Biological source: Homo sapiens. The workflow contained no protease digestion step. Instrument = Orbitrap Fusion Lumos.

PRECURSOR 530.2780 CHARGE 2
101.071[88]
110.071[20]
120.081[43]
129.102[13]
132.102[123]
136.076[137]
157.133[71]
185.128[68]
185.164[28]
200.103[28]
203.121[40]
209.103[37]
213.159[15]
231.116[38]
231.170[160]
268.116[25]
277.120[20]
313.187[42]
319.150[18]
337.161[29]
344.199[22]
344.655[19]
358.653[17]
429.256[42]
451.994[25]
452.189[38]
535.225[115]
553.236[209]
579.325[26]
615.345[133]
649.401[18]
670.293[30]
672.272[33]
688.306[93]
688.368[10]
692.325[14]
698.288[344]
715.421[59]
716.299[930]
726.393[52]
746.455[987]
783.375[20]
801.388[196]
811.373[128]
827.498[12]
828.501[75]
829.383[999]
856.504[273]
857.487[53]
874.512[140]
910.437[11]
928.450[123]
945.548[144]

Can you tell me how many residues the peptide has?
Residues: 9.

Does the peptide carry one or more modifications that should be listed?
No modification to report.

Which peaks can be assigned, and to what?
132.102 [y(1)] | 231.170 [y(2)] | 209.103 [b(2)] | 337.161 [b(3)] | 452.189 [b(4)] | 553.236 [b(5)] | 277.120 [b(5)^2] | 716.299 [b(6)] | 358.653 [b(6)^2] | 829.383 [b(7)] | 928.450 [b(8)] | 213.159 [y(2)-H2O] | 319.150 [b(3)-H2O] | 535.225 [b(5)-H2O] | 268.116 [b(5)-H2O^2] | 698.288 [b(6)-H2O] | 811.373 [b(7)-H2O] | 910.437 [b(8)-H2O] | 688.306 [a(6)] | 801.388 [a(7)] | 200.103 [internal AQ] | 101.071 [imm Q] | 110.071 [imm H] | 136.076 [imm Y]

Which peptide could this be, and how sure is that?
HAQDTYLVL [99%]

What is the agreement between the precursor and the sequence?
The deviation from the calculated m/z of 530.2771 is +1.7 ppm.

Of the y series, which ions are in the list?
y1 and y2.